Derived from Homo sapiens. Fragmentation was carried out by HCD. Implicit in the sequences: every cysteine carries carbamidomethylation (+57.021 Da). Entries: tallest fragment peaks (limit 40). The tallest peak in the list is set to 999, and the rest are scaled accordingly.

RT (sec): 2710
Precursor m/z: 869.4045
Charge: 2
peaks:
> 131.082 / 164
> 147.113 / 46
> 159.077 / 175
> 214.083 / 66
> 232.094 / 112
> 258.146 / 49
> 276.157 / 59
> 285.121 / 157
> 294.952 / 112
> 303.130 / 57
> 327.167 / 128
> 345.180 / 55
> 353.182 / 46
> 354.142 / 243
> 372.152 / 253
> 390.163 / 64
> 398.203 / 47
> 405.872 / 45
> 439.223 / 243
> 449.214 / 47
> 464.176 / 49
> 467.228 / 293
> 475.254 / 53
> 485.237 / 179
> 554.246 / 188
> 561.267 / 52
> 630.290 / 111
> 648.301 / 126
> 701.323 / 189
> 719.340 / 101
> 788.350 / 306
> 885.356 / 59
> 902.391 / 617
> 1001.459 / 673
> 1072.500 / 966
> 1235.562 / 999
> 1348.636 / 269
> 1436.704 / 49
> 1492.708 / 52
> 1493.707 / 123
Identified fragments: 1235.562 y10; 1072.500 y9; 1001.459 y8; 902.391 y7; 788.350 y6; 1348.636 y11; 372.152 b5-H2O; 439.223 y3; 701.323 y5; 554.246 y4; 485.237 b6-H2O; 159.077 b2; 131.082 a2; 285.121 b4-H2O; 648.301 b7-H2O; 232.094 SGS internal; 719.340 b8-H2O; 214.083 SGS-H2O internal; 390.163 b5; 885.356 y7-NH3; 276.157 y2; 303.130 b4; 345.180 SGSL internal; 1492.708 y13; 464.176 NSFD internal; 258.146 y2-H2O; 147.113 y1
Match: SASGSLYAVNSFDYEK
Assignment confidence: 99%
Molecular formula: C77H112N18O28 | Monoisotopic mass: 1736.7893 Da | Error: +2.9 ppm | Share of listed intensity explained: 82% | Bonds covered: 14 of 15 | Protein: Protocadherin alpha-C2 (PCDHAC2, Q9Y5I4) | Protein positions: 526-541 | Organism: Homo sapiens | Stretches of unproven order: S1-A2